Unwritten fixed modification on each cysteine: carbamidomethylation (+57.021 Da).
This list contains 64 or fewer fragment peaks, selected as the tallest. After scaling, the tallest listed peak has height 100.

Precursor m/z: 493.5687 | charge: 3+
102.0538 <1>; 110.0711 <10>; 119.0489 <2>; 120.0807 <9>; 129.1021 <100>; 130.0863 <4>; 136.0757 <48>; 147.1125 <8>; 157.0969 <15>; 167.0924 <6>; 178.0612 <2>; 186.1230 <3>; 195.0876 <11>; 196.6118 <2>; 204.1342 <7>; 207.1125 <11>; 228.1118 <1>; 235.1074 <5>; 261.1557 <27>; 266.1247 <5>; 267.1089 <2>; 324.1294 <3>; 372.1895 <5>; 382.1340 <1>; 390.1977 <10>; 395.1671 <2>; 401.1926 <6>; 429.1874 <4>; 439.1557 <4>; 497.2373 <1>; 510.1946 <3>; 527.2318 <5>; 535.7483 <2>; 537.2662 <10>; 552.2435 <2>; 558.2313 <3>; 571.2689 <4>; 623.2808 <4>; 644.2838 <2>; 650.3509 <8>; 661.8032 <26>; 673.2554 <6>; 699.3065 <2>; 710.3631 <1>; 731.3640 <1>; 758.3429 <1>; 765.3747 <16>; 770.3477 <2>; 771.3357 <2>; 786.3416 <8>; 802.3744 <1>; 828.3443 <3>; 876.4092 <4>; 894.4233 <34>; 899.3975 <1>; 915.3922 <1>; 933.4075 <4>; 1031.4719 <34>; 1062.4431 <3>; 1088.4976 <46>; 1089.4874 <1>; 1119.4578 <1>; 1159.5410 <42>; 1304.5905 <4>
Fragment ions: immonium E (102.05); immonium H (110.07); immonium F (120.08); a2 (129.10); y1-NH3 (130.09); immonium Y (136.08); y1 (147.11); b2 (157.10); internal GH-CO (167.09); y2-H2O (186.12); internal GH (195.09); y2 (204.13); internal YA-CO (207.11); internal YA (235.11); y3 (261.16); internal AGH (266.12); internal HE (267.11); internal GHE (324.13); y4-H2O (372.19); internal HED (382.13); y4 (390.20); internal AGHE (395.17); internal YAGH (429.19); internal GHED (439.16); y10-H2O++ (535.75); y5 (537.27); y11-H2O++ (571.27); y6 (650.35); y12++ (661.80); y7 (765.37); y8-H2O (876.41); y8 (894.42); y9 (1031.47); y10 (1088.50); b10 (1089.49); y11 (1159.54); y12-H2O (1304.59)
First choice: GVYAGHEDLFEGGK
Certainty: confident
Bonds covered: 12 of 13 | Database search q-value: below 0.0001 | Protein's organism: Sordaria macrospora | Residues the ladder does not order: G1-V2

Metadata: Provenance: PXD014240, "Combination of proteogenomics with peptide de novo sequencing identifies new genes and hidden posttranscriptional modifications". Species sampled: Sordaria macrospora. Experimental condition: strain: R19027 (wild type); genotype: wild type; genome: PRJNA391581; material: mycelium; time: 7 days; medium: BMM liquid medium; method: trypsin digestion, pH 8. Digested with trypsin.